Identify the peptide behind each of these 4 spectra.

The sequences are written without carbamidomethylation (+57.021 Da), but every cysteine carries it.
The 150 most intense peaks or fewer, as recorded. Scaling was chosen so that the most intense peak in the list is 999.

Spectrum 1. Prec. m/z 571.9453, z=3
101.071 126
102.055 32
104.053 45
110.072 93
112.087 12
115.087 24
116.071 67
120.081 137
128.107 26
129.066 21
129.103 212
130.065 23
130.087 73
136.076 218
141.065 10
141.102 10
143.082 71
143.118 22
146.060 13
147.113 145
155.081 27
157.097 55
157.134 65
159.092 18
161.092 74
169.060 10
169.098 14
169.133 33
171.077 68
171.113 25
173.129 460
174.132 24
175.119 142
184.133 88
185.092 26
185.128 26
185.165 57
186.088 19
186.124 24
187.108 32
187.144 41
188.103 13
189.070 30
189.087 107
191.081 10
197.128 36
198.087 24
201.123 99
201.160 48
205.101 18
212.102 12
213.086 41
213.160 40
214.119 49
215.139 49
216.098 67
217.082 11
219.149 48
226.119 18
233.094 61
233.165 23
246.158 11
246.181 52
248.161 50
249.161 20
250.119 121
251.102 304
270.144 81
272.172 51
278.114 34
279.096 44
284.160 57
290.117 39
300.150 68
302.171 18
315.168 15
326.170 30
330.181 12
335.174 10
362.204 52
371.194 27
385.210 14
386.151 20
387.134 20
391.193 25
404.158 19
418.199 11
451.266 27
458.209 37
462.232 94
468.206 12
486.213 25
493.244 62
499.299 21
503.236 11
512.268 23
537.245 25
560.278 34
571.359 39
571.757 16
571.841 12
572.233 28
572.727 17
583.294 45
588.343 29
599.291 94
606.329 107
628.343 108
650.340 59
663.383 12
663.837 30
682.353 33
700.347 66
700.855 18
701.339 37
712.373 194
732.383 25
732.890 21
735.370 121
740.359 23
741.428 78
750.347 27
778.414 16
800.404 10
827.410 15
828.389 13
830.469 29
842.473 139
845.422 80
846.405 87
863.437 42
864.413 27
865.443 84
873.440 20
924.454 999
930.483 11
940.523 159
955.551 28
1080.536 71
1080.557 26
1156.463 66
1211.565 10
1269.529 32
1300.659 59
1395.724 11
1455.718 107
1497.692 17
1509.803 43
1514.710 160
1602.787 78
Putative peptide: STVNTMGVPDIHATDR
How sure: high, 99%
Theoretical neutral mass: 1712.8152 Da
Matched intensity: 27%
Protein match: V-type proton ATPase subunit (Tb05.29K2.750, Q57VV8)
Species: Trypanosoma brucei
Peak annotations:
- 924.454: y8
- 712.373: y6
- 175.119: y1
- 189.087: b2
- 599.291: y5
- 462.232: y4
- 110.072: immonium H
- 270.144: b3-H2O
- 161.092: a2
- 1080.536: y10
- 171.077: b2-H2O
- 300.150: y5(2+)
- 104.053: immonium M
- 290.117: internal TMG
- 326.170: internal PDI
- 391.193: y3
- 486.213: b5-NH3
- 512.268: y9(2+)
- 404.158: internal NTMG
- 827.410: y7
- 315.168: internal TVN
- 112.087: immonium R-NH3

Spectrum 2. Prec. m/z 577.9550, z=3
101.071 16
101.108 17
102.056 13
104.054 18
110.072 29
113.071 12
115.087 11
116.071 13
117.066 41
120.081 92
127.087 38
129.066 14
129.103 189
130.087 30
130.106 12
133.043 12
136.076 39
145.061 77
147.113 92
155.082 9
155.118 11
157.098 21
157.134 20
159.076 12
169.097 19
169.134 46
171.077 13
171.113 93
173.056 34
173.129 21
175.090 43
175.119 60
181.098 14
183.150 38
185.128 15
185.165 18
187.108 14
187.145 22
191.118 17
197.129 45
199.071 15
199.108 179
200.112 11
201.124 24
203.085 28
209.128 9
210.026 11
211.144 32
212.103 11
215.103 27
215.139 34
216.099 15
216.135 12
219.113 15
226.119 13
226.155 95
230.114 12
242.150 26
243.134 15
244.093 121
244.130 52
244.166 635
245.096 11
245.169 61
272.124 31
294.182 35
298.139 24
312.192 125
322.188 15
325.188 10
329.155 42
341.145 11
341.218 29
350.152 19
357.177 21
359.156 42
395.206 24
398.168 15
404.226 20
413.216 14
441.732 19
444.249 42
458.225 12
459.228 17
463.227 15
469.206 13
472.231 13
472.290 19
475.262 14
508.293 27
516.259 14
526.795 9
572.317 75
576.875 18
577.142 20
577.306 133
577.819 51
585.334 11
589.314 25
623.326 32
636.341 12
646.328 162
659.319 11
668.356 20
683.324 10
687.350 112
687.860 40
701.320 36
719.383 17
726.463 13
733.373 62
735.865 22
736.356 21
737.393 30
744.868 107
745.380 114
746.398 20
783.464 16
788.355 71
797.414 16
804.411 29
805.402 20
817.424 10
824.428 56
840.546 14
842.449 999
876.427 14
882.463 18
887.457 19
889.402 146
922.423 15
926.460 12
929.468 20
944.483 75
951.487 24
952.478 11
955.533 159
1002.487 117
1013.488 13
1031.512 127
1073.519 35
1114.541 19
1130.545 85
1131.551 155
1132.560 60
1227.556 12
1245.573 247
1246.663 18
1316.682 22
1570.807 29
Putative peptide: SGVDGALTSGTVDGRDPK
How sure: high, 99%
Theoretical neutral mass: 1730.8435 Da
Matched intensity: 31%
Protein match: Uncharacterized protein (Tb09.211.1270, Q38E28)
Species: Trypanosoma brucei
Peak annotations:
- 244.166: y2
- 129.103: y1-H2O
- 1031.512: y10
- 244.093: internal DGA
- 687.350: y6
- 744.868: y15(2+)
- 226.155: y2-H2O
- 147.113: y1
- 145.061: b2
- 572.317: y5
- 944.483: y9
- 245.169: y2 iso1
- 244.130: b3
- 359.156: b4
- 329.155: internal DGR
- 117.066: a2
- 623.326: y12(2+)
- 272.124: internal GVD
- 130.087: y1-NH3
- 242.150: internal GAL
- 735.865: y15-H2O(2+)
- 1316.682: y13
- 357.177: internal DGAL
- 736.356: y15-NH3(2+)
- 887.457: y8
- 1114.541: y11-H2O
- 101.108: immonium K
- 398.168: b5-H2O
- 516.259: y10(2+)
- 469.206: b6-H2O
- 226.119: b3-H2O
- 130.106: y1-H2O iso1
- 216.135: a3
- 341.145: b4-H2O
- 245.096: internal DGA iso1

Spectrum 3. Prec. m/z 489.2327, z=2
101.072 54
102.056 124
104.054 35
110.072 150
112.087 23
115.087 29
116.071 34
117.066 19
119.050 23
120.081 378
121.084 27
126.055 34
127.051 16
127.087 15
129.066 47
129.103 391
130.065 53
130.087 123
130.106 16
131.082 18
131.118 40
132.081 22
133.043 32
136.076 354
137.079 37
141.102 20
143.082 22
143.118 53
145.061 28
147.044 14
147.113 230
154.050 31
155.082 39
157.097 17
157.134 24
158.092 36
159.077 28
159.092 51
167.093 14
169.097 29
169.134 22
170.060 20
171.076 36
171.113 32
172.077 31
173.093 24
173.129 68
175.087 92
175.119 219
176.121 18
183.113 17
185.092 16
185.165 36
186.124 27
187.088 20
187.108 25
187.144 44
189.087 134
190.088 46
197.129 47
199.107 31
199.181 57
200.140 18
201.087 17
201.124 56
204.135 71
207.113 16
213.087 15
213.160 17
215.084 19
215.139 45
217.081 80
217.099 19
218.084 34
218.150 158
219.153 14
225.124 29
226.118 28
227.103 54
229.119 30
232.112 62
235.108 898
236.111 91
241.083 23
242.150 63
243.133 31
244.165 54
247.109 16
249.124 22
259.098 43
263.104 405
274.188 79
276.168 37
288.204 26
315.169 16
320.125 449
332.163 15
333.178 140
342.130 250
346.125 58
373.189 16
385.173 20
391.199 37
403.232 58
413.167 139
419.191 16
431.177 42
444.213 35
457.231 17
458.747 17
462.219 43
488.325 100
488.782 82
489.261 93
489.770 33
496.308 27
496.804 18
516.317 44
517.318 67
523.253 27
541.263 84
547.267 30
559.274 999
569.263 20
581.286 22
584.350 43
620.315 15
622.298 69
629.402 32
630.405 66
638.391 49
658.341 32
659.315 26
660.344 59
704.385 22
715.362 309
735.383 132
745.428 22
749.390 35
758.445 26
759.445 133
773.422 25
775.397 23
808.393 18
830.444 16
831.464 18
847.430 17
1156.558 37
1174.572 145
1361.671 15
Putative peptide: DFGVPEDAK
How sure: high, 99%
Theoretical neutral mass: 976.4502 Da
Matched intensity: 52%
Protein match: Bloodstream-specific protein 2 (BS2, P12865)
Species: Trypanosoma brucei
Peak annotations:
- 559.274: y5
- 235.108: a2
- 320.125: b3
- 263.104: b2
- 129.103: y1-H2O
- 120.081: immonium F
- 715.362: y7
- 342.130: internal PED
- 147.113: y1
- 218.150: y2
- 333.178: y3
- 413.167: internal PEDA
- 102.056: immonium E
- 130.087: y1-NH3
- 236.111: a2 iso1
- 541.263: y5-H2O
- 201.124: y2-NH3
- 227.103: internal PE
- 197.129: internal VP
- 462.219: y4
- 391.199: a4
- 444.213: y4-H2O
- 658.341: y6
- 199.107: internal PE-CO
- 121.084: immonium F iso1
- 169.134: internal VP-CO
- 200.140: y2-H2O
- 157.097: internal GV
- 130.106: y1-H2O iso1
- 419.191: b4
- 315.169: y3-H2O
- 219.153: y2 iso1

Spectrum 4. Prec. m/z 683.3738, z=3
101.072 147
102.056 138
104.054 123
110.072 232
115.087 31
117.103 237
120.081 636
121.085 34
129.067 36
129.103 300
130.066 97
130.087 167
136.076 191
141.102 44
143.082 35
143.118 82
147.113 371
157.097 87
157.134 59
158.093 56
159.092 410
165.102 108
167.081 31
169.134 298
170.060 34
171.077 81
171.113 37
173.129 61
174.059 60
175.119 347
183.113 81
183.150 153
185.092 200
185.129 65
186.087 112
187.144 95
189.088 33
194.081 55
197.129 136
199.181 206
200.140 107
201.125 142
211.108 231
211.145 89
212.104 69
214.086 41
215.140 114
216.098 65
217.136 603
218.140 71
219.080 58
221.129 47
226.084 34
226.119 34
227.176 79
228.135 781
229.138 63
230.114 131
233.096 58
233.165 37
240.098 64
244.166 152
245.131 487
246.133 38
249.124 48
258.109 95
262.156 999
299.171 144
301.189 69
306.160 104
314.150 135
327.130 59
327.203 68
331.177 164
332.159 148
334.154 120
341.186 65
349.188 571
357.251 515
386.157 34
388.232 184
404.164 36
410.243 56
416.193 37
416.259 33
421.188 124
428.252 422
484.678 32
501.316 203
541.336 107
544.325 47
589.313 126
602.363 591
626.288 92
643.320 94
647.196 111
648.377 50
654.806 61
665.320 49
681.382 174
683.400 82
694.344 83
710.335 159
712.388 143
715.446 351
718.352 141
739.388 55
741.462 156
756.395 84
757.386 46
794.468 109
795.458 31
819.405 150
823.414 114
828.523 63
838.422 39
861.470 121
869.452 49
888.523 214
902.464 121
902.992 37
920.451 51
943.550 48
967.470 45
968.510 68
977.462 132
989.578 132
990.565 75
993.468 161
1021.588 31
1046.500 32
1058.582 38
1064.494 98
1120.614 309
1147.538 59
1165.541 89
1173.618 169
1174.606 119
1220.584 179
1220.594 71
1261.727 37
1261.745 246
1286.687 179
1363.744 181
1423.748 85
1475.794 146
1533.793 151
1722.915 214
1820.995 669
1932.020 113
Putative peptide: VQVGIQHLDDDILTIVNR
How sure: high, 99%
Theoretical neutral mass: 2047.1062 Da
Matched intensity: 27%
Protein match: tRNA carboxymethyluridine synthase (Tb08.28L1.330, Q57YY2)
Species: Trypanosoma brucei
Peak annotations:
- 228.135: b2
- 1820.995: y16
- 602.363: y5
- 428.252: internal TIVN
- 715.446: y6
- 175.119: y1
- 110.072: immonium H
- 211.108: b2-NH3
- 501.316: y4
- 388.232: y3
- 1286.687: y11
- 1173.618: y10
- 1533.793: y13-H2O
- 101.072: immonium Q
- 299.171: internal GIQ
- 712.388: y12(2+)
- 861.470: y15(2+)
- 1932.020: y17-NH3
- 200.140: a2
- 1423.748: y12
- 1220.594: b11
- 327.203: b3
- 229.138: b2 iso1
- 828.523: y7
- 158.093: y1-NH3
- 943.550: y8
- 1058.582: y9

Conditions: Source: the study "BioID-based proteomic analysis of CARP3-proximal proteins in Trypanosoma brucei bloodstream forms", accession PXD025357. This sample is of Trypanosoma brucei origin. Protease: trypsin. The instrument was Q Exactive. Multiply charged fragments may be listed at their singly charged m/z, since the data were charge-deconvoluted.